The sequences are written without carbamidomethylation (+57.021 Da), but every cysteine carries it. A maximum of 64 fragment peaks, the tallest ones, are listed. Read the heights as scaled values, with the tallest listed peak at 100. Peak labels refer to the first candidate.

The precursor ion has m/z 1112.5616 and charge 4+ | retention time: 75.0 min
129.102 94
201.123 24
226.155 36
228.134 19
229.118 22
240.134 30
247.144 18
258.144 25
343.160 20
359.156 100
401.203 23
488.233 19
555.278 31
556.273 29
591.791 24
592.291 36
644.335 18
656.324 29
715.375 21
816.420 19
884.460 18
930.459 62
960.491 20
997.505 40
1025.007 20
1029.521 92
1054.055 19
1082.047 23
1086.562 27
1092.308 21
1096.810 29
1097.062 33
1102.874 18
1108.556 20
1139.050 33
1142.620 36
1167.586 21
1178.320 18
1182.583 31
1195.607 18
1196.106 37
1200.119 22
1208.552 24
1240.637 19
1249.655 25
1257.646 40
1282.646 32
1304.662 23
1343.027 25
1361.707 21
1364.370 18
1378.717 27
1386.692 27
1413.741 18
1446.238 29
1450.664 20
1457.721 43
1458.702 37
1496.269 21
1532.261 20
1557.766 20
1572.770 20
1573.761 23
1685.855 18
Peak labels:
- 488.233: y4
- 644.335: y5 +R
- 715.375: y6 +A
- 816.420: y7 +T
- 930.459: y8 +N
- 1029.521: y9 +V
- 1142.620: y10 +I
- 1257.646: y11 +D
- 1386.692: y12 +E
- 1457.721: y13 +A
- 1572.770: y14 +D
- 1685.855: y15 +L
- 1200.119: y21^2
- 359.156: b3 +KDD
- 555.278: b5 +PV
- 656.324: b6 +T
- 997.505: b9 +NLN
- 556.273: b10^2 +N
- 1182.583: b11 +A
- 591.791: b11^2
- 1458.702: b13 +FE
- 1557.766: b14 +V
- 1025.007: b18^2
- 1139.050: b20^2 +LD
- 1195.607: b21^2 +I
- 129.102: y1-H2O
- 258.144: y2-H2O
- 1240.637: y11-NH3
- 201.123: int. VT
- 226.155: int. PK
- 228.134: int. NL
- 229.118: int. EV
- 592.291: b11^2 13C
- 1196.106: b21^2 13C
- 1573.761: y14 13C
Likeliest peptide: KDDPVTNLNNAFEVAEKYLDIPKM(+15.99)LDAEDIVNTARPDEK 90%
PTMs: oxidation on M24
Calculated mass: 4446.1901 Da
Precursor mass error: +6.1 ppm
Share of listed intensity explained: 64%
Organism: Homo sapiens
Order not fixed by the main ion series: K1-D3, P4-V5, N7-N9, F12-E13, A15-Y18, L19-D20, P22-M24, P36-K39

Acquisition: The biological source of the sample is Homo sapiens. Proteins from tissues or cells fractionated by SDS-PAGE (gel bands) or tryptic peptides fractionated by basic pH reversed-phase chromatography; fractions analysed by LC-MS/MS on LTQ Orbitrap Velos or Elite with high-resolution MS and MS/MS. Conditions of this sample: clinical group: histologically normal; time: fetal; material: ovary; extract: basic reversed-phase peptide fractionation; method: basic reversed-phase fractionation, LTQ Orbitrap Elite; fraction: 01. Protein cleavage by trypsin. Fragmentation mode: HCD.